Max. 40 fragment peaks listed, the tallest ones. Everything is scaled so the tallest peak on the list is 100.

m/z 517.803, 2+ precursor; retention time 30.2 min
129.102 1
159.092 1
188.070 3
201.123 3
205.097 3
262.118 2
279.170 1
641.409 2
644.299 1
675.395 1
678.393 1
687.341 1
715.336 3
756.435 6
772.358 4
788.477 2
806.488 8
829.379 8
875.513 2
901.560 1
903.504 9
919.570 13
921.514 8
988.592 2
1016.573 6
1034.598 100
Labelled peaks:
a2: 201.123
y2: 279.170
b5: 641.409
y5: 678.393
b6: 756.435
y6-H2O: 788.477
y6: 806.488
a7: 875.513
y7-H2O: 901.560
b7: 903.504
y7: 919.570
precursor: 1034.598
Peptide call: DIKRKDFL (confident, 99%)
Modifications: none | Chemical formula: C47H79N13O13 | Calculated mass: 1033.5920 Da | Share of listed intensity explained: 77% | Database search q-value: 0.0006
Probably co-isolated: REAEGTAGGW, 2+, precursor 517.24. Ions: y1 205.097, y2 262.118, b6 644.299, b7 715.336, b8 772.358, b9 829.379

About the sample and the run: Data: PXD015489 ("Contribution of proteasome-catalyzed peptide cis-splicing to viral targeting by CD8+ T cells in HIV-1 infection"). Biological source: Homo sapiens. Sample details: strain: C8166; material: T cell line cells; treatment: uninfected; extract: HLA class I-bound peptides (W6/32 immunoprecipitation). Digestion enzyme: none used. Instrument: Orbitrap Fusion Lumos.